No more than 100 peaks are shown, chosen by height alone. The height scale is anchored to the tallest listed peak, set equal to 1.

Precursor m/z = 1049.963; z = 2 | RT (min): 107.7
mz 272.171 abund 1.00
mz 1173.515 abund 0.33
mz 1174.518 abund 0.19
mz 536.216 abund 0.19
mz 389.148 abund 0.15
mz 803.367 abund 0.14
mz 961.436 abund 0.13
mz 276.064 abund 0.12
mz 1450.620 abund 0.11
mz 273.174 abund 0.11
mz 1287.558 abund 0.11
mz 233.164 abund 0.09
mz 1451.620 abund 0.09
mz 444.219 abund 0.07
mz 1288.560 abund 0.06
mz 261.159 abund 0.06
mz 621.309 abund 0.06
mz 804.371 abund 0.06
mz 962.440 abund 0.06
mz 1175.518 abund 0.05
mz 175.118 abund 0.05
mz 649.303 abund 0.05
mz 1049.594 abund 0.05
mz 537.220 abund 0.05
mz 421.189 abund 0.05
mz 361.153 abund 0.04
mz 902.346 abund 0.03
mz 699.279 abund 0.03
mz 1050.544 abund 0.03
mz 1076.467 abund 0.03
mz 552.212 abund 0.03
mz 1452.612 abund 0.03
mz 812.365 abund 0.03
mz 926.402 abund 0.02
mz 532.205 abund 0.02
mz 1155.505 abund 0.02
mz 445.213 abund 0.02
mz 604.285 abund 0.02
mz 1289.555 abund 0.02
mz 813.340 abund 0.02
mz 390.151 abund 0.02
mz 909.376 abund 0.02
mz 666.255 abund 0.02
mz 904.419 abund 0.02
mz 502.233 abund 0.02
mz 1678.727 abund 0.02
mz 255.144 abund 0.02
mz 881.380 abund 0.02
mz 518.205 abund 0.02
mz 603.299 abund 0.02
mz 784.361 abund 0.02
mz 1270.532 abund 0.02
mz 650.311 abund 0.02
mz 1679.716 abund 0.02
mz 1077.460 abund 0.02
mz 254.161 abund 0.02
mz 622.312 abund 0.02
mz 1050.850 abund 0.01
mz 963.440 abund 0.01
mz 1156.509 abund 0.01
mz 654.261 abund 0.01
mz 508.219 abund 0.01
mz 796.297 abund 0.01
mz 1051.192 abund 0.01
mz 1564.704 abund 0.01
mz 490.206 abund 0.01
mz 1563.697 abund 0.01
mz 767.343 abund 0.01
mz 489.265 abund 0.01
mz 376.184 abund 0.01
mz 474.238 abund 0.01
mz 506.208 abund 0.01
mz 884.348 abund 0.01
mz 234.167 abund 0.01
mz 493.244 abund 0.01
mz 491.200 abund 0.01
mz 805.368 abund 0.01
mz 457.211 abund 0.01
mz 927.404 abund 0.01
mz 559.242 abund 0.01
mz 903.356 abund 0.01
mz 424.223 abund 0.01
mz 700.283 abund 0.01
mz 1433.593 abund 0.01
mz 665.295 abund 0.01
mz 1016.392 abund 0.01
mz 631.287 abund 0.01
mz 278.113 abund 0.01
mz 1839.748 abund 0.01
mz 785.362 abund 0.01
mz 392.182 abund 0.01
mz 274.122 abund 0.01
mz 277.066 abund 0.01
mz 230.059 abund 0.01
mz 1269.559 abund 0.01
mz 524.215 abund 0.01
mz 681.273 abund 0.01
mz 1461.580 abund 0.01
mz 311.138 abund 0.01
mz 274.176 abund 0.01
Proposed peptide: FIC(+57.02)DIYNPDGTPFDGDPR (prob. 99%)
Molecular formula: C93H131N23O31S | Calculated mass: 2097.9102 Da | Share of listed intensity explained: 86% | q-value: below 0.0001 | Protein's organism: Bacillus atrophaeus | Measured neutral mass: 2097.911 Da | Order taken from the database: F1-I2, P12-F13, G15-D16
Peak annotations:
mz,ion
175.118,y1
233.164,a2
234.167,a2 13C
254.161,y2-H2O
255.144,y2-NH3
261.159,b2
272.171,y2
273.174,y2 13C
274.122,internal IC(+57.02)
274.176,y2 13C2
276.064,internal C(+57.02)D
277.066,internal C(+57.02)D 13C
278.113,internal YN
389.148,internal IC(+57.02)D
390.151,internal IC(+57.02)D 13C
392.182,internal DIY
421.189,b3
444.219,y4
502.233,internal IC(+57.02)DI
508.219,a4
518.205,b4-H2O
532.205,internal PFDGD
536.216,b4
537.220,b4 13C
552.212,internal C(+57.02)DIY
559.242,y5
621.309,a5
622.312,a5 13C
631.287,b5-H2O
649.303,b5
650.311,b5 13C
803.367,y7
804.371,y7 13C
805.368,y7 13C2
812.365,b6
904.419,y8
909.376,b7-NH3
926.402,b7
927.404,b7 13C
961.436,y9
962.440,y9 13C
963.440,y9 13C2
1076.467,y10
1155.505,y11-H2O
1156.509,y11-H2O 13C
1173.515,y11
1174.518,y11 13C
1175.518,y11 13C2
1270.532,y12-NH3
1287.558,y12
1288.560,y12 13C
1289.555,y12 13C2
1433.593,y13-NH3
1450.620,y13
1451.620,y13 13C
1452.612,y13 13C2
1563.697,y14
1564.704,y14 13C
1678.727,y15

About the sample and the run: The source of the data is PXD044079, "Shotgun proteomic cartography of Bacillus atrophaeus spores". The origin of the sample is Bacillus atrophaeus ATCC 9372. Conditions of this sample: strain: ATCC 9372; material: spores; extract: SDS-PAGE single band, trypsin digest. Digestion: trypsin. Instrument = Q Exactive HF.